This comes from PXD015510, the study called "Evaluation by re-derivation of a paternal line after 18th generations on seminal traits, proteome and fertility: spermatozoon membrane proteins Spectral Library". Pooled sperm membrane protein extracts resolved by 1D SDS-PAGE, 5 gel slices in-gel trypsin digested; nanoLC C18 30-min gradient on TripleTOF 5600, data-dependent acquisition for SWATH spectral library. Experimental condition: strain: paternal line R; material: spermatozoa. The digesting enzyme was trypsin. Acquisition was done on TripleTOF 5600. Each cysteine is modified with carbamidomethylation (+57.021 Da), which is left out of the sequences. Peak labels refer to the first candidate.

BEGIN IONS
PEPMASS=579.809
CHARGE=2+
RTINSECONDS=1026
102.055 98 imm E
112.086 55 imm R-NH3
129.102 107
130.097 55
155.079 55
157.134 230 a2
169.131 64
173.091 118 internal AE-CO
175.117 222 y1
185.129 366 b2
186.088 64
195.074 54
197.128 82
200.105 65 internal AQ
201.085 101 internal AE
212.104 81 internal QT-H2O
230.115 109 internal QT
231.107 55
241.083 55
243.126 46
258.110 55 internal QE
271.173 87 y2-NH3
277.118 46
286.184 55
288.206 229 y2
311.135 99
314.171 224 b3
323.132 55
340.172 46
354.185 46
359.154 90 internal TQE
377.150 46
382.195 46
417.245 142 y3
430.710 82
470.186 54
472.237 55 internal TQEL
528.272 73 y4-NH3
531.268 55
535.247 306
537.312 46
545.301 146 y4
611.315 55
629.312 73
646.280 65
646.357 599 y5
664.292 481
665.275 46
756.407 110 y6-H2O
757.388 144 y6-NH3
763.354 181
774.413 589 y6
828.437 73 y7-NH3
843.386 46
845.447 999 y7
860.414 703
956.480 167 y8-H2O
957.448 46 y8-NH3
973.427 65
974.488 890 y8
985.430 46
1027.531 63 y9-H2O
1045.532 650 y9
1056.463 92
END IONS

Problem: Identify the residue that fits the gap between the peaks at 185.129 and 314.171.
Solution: Delta = 129.042; match: glutamate (E) (residue mass 129.043).

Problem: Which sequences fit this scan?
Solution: LAEAQTQELR
Confidence in the match: confident

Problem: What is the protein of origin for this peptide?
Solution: Diablo IAP-binding mitochondrial protein (DIABLO, G1TZ19), residues 239 to 248.

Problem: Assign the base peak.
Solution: The signal at m/z 845.447 corresponds to y7, namely the last 7 residues (AQTQELR), charge 1+.

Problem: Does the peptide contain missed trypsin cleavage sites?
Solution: Missed cleavages: none.

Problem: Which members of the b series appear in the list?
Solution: b2 and b3.